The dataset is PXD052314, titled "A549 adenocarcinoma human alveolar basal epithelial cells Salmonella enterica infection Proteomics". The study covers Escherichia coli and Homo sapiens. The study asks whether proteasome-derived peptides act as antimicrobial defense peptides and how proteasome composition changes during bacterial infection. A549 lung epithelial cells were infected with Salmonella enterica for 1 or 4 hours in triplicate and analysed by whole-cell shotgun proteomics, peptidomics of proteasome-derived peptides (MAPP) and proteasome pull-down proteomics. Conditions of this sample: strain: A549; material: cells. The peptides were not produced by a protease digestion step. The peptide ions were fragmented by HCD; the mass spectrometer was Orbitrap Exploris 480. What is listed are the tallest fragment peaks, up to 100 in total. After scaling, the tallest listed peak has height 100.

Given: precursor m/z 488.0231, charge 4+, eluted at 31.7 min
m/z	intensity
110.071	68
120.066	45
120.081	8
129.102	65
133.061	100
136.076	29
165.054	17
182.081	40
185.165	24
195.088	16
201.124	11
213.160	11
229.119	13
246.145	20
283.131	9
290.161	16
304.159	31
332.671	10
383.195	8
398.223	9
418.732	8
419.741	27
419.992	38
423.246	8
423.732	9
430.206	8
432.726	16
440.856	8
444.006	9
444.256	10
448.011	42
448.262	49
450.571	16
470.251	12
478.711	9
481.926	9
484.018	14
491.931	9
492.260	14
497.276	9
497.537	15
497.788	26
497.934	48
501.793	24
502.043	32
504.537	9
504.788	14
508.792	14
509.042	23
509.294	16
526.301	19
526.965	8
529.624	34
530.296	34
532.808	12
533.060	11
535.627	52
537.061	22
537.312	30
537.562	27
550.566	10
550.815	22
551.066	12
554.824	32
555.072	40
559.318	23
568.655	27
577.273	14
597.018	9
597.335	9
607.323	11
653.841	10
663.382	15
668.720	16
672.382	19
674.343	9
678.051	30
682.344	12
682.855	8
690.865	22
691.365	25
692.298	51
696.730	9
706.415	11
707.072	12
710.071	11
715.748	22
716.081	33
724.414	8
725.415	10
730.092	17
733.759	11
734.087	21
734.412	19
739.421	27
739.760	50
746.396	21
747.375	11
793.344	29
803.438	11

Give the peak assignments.
ion	m/z
y1	133.061
y2	246.145
y13³⁺	448.262
b2	195.088
b4	470.251
b5²⁺	304.159
b6²⁺	332.671
b7²⁺	383.195
b8²⁺	432.726
b12²⁺	653.841
b13²⁺	682.344
b14²⁺	746.396
b14³⁺	497.934
b15³⁺	535.627
b16³⁺	568.655
y2-NH3	229.119
y13-NH3²⁺	663.382
b7-H2O	747.375
immonium H	110.071
immonium F	120.081

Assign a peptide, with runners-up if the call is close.
1. HGKFHGTVKAENGKLVIN: 0.99